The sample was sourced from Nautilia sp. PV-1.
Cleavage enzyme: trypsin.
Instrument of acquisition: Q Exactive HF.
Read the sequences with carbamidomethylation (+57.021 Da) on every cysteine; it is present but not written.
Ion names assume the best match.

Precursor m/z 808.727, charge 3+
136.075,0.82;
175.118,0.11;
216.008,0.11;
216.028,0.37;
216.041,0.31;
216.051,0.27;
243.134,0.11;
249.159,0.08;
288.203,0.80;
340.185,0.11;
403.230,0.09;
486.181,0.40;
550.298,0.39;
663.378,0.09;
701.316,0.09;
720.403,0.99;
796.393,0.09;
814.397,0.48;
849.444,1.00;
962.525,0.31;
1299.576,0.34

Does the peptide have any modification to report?
None to report.

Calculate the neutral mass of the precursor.
In daltons, 2423.159, from (m/z − 1.00728) × 3.

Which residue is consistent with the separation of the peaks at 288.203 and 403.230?
The distance between the peaks is 115.027, which fits the residue mass of aspartate (D), 115.027.

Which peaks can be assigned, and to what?
175.118 is y1+, 288.203 is y2+, 403.230 is y3+, 550.298 is y4+, 663.378 is y5+, 720.403 is y6+, 849.444 is y7+, 962.525 is y8+, 701.316 is b6+, 814.397 is b7+, 1299.576 is b12+, 796.393 is b7-H2O+, 243.134 is internal-EL, 340.185 is internal-PEL, 486.181 is internal-PGSED, 136.075 is Y immonium

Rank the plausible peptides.
#1 MPELTELPGSEDYIEGIFDLR (99%)

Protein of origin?
Chemotaxis protein ec 2.7.3 (NAMH_0361, B9L826, Nautilia profundicola), residues 47 to 67.

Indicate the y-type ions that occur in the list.
y1, y2, y3, y4, y5, y6, y7 and y8.